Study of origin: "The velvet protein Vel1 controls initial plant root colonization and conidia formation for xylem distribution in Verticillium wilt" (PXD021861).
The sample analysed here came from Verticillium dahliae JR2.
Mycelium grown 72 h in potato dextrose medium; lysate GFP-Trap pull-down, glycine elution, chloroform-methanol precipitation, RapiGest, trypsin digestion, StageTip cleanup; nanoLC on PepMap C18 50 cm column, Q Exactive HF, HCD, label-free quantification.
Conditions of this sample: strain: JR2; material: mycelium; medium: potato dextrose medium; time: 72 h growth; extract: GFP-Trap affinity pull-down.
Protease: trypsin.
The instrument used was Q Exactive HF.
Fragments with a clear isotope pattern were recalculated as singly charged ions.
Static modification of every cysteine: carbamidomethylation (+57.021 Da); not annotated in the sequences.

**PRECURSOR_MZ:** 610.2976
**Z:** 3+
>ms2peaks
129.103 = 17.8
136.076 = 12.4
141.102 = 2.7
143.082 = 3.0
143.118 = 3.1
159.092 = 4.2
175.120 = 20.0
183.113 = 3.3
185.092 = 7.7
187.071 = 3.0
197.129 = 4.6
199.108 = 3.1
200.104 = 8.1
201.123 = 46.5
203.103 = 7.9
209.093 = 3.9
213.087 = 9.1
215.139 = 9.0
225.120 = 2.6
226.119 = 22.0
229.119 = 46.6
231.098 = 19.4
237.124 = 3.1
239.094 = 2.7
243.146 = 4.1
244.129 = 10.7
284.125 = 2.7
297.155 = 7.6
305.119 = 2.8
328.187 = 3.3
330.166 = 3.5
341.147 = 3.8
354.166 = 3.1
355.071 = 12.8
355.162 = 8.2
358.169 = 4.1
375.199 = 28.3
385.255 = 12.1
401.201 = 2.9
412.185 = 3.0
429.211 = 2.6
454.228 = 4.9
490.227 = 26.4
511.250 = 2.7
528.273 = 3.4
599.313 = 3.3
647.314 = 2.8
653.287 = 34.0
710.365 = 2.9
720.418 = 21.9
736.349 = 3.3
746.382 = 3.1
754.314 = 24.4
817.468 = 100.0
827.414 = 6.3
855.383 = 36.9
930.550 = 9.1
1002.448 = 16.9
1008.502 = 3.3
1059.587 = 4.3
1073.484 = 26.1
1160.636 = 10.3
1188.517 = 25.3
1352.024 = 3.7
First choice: VEVANKDAFTTYDAER [very high, 99%]
Mods: none
Calculated monoisotopic mass: 1827.8639 Da
Matched intensity: 49%
Neutral mass: 1827.871 Da
Matched peaks: {"136.076": "imm. Y", "175.120": "y1", "185.092": "internal TT-H2O", "187.071": "internal DA", "201.123": "a2", "203.103": "internal TT", "229.119": "b2", "243.146": "internal NK", "244.129": "internal KD", "328.187": "b3", "358.169": "y3-NH3", "375.199": "y3", "429.211": "internal ANKD", "490.227": "y4", "653.287": "y5", "827.414": "b8", "855.383": "y7", "1002.448": "y8", "1073.484": "y9", "1188.517": "y10"}